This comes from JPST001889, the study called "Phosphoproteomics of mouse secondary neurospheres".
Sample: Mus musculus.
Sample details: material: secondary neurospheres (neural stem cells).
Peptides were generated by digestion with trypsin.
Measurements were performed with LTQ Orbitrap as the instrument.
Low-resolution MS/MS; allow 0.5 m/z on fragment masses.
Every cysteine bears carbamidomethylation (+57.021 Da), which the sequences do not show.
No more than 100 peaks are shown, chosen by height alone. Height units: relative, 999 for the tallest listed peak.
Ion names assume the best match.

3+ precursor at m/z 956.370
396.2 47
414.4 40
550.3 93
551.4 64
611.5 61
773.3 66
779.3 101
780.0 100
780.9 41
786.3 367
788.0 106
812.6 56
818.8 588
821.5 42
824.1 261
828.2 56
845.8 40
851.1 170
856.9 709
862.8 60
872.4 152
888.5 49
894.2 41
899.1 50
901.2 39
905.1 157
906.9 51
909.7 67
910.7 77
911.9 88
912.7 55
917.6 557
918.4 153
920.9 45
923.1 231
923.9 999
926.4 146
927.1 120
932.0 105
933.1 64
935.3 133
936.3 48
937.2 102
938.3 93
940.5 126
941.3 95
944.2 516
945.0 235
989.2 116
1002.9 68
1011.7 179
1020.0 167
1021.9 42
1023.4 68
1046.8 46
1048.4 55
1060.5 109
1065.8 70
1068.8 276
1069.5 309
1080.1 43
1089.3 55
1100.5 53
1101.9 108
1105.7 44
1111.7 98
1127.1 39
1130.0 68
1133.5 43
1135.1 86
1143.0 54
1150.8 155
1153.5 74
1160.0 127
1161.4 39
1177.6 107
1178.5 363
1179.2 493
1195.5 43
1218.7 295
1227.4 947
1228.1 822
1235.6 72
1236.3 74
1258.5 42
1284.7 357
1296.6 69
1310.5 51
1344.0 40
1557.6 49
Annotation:
* 396.2 = b4-H2O
* 550.3 = b6-H2O
* 779.3 = y12^2+
* 786.3 = y19^3+ or y20-H3PO4^3+
* 788.0 = y13-H3PO4^2+ or b14-H2O^2+
* 818.8 = y20^3+
* 856.9 = y21^3+
* 872.4 = y14^2+
* 905.1 = y15-H3PO4^2+
* 923.9 = precursor-H3PO4^3+
* 1011.7 = y16^2+
* 1020.0 = y17-H3PO4^2+
* 1068.8 = y17^2+
* 1130.0 = y19-H3PO4^2+
* 1150.8 = y18^2+
* 1179.2 = y19^2+
* 1195.5 = b11
* 1227.4 = y20^2+
* 1235.6 = y21-H3PO4^2+
* 1258.5 = y10-NH3
* 1284.7 = y21^2+
* 1310.5 = b12
* 1557.6 = y12
Sequences that fit:
1. EGINPGYDDYADS(ph)DEDQHDAYLER (0.90)
Formula: C117H164N31O52P
Calculated monoisotopic mass: 2866.0879 Da
Intensity explained: 44%
Protein: FACT complex subunit SSRP1 (Ssrp1, Q08943)
Residues: 432-455
Protein's organism: Mus musculus
Neutral mass: 2866.088 Da
Order taken from the database: E1-I3, D9-Y10, S13-R24